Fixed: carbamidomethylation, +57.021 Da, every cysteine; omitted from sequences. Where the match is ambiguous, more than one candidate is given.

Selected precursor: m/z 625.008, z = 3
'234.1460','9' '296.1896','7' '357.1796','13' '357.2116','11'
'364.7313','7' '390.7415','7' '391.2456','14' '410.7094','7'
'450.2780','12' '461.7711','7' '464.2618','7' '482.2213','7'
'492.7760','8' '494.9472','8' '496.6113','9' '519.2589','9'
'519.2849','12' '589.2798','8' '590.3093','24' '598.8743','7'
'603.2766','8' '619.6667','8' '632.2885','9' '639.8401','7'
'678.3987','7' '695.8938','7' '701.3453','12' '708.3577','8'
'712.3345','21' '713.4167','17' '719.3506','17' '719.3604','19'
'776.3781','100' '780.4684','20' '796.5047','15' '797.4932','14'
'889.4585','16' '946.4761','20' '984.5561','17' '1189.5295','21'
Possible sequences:
* LDKIVLNMGIGEAVADSK 99%
Formula: C81H141N21O27S; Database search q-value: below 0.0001; Protein's organism: Caulobacter vibrioides; Stretches of unproven order: L1-K3, I4-N7, V14-D16, S17-K18
Explained peaks: [(234.1460, "y2"), (519.2849, "y5"), (590.3093, "y6"), (719.3604, "y7"), (776.3781, "y8"), (889.4585, "y9"), (946.4761, "y10"), (357.2116, "b3"), (796.5047, "b7"), (464.2618, "b8 2+"), (984.5561, "b9"), (492.7760, "b9 2+"), (701.3453, "y7-H2O")]

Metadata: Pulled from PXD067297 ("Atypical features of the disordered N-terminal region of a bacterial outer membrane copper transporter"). The material is from Caulobacter vibrioides NA1000. Sample conditions: strain: NA1000; medium: PYE. Digestion protease: trypsin. Mass spectrometer used: timsTOF Pro.